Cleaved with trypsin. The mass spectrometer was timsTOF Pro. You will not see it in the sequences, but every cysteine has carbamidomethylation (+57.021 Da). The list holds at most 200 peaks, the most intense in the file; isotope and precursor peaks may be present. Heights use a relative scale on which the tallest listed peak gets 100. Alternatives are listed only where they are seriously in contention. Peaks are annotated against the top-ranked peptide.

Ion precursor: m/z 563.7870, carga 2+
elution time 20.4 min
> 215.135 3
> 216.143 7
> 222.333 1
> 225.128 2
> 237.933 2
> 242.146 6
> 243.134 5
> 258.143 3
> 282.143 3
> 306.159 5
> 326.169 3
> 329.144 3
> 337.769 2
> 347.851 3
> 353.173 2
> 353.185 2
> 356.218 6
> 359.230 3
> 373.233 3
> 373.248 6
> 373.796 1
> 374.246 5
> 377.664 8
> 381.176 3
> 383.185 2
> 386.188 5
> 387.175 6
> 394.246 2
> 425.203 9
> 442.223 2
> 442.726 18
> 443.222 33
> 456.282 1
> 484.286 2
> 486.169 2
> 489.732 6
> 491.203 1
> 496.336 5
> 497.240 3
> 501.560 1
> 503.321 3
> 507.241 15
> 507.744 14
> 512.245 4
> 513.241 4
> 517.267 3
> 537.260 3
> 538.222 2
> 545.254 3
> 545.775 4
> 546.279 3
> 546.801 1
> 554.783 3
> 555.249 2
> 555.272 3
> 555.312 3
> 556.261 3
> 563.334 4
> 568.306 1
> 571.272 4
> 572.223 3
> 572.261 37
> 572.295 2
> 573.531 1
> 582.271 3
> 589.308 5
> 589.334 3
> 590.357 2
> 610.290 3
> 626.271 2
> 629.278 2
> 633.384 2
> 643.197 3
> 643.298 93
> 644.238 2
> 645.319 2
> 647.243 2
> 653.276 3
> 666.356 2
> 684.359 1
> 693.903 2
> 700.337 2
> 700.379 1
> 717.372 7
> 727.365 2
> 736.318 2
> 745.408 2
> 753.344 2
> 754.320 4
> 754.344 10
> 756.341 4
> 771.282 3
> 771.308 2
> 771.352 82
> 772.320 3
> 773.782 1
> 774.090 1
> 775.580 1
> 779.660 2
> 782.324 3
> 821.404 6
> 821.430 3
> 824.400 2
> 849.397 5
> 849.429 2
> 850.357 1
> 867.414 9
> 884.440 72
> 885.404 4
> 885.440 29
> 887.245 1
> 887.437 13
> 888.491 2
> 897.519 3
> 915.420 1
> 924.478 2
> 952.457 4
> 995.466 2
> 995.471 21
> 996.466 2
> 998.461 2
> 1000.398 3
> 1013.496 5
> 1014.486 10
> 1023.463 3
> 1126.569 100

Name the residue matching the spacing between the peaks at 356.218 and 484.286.
It works out to 128.068, which fits glutamine (Q) (residue mass 128.059).

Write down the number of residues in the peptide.
The peptide has 9 residues.

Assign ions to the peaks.
306.159 (y(2)), 443.222 (y(3)), 572.261 (y(4)), 643.298 (y(5)), 771.352 (y(6)), 386.188 (y(6)^2), 884.440 (y(7)), 442.726 (y(7)^2), 1013.496 (y(8)), 507.241 (y(8)^2), 243.134 (b(2)), 356.218 (b(3)), 484.286 (b(4)), 555.312 (b(5)), 684.359 (b(6)), 821.404 (b(7)), 952.457 (b(8)), 626.271 (y(5)-NH3), 753.344 (y(6)-H2O), 754.320 (y(6)-NH3), 377.664 (y(6)-NH3^2), 867.414 (y(7)-NH3), 995.471 (y(8)-H2O), 225.128 (b(2)-H2O), 666.356 (b(6)-H2O), 456.282 (a(4)), 554.783 (precursor-H2O^2), 555.272 (precursor-NH3^2), 1126.569 (precursor), 329.144 (internal QAE), 507.744 (y(8)^2 iso1), 885.440 (y(7) iso1), 996.466 (y(8)-H2O iso1)

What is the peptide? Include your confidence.
LELQAEHMR, firm

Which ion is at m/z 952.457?
At m/z 952.457: b(8), corresponding to the first 8 residues (LELQAEHM), charge 1+.

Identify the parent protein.
GTP pyrophosphokinase rsh (spoT, A0A0H3C9W6), residues 125 to 133.

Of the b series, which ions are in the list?
b2, b3, b4, b5, b6, b7 and b8.